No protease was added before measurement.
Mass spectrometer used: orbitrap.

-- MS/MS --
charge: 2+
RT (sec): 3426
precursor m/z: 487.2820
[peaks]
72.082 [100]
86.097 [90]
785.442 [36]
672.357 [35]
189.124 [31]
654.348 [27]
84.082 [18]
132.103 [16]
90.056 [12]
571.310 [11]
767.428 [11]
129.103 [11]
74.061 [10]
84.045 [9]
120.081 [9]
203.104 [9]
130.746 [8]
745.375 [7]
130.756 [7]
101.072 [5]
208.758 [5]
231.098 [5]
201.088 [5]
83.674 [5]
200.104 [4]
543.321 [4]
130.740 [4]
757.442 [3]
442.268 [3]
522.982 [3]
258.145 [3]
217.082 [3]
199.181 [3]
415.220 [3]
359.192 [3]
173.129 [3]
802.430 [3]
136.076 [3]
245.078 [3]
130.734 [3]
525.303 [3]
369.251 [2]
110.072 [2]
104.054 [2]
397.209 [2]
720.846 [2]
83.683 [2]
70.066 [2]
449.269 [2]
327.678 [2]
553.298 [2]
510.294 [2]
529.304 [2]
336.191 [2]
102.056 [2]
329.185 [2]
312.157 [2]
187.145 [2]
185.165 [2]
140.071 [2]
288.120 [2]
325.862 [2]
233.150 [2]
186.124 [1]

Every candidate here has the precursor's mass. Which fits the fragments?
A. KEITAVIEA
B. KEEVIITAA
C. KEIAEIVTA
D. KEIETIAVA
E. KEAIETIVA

E (KEAIETIVA). b and y ions matched to peaks: 3 for A, 2 for B, 4 for C, 4 for D and 8 for E.

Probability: 99%
Identified fragments:
ion	m/z
y1	90.06
y2	189.12
b2	258.15
b3	329.19
b4	442.27
b5	571.31
b6	672.36
b7	785.44
b3-17	312.16
b5-18	553.30
b6-18	654.35
b6-18^2	327.68
b7-18	767.43
internal-EA	201.09
internal-ET-28	203.10
internal-ET	231.10
internal-AIET	415.22
imm. V	72.08
imm. T	74.06
imm. E-18	84.05
imm. K-17	84.08
imm. L/I	86.10
imm. E	102.06